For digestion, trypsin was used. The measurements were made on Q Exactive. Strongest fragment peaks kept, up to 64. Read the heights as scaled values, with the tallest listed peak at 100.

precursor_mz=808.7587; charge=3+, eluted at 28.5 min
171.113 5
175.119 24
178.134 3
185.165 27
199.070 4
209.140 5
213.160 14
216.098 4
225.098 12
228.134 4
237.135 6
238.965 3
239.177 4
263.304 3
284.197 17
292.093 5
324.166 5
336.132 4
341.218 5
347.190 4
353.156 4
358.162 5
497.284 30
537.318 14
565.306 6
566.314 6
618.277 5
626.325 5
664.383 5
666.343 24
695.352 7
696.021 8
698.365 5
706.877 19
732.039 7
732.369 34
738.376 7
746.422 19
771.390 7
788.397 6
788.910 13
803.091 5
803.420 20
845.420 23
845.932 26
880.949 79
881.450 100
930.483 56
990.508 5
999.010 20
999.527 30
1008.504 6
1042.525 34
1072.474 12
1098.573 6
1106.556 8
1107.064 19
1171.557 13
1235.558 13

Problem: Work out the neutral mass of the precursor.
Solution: 2423.254 Da, the result of (m/z minus 1.00728) times 3.

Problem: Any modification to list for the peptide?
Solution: No, there is none to report.

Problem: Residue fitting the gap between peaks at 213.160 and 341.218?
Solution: gap=128.058; residue=glutamine (Q); residue mass=128.059

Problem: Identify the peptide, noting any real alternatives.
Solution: LVQSHVANYPFHERPPTYLR (99%)

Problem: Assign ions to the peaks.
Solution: y14++ iso1 = 881.45; y14++ = 880.95; y15++ = 930.48; y17++ = 1042.53; a2 = 185.17; y1 = 175.12; y13++ = 845.42; y16++ = 999.01; y6 = 746.42; y18++ iso1 = 1107.06; y11++ = 706.88; b2 = 213.16; a5 = 537.32; internal-SH = 225.10; y18++ = 1106.56; y17+++ = 695.35; internal-HV = 237.14; y12++ = 788.40; b5 = 565.31; precursor-NH3+++ = 803.09; internal-SHV = 324.17; y16-NH3++ = 990.51; internal-HV-CO = 209.14; b3 = 341.22; b6 = 664.38; internal-VA = 171.11; y11-NH3++ = 698.37; internal-VQ = 228.13; internal-QS = 216.10; internal-QSH = 353.16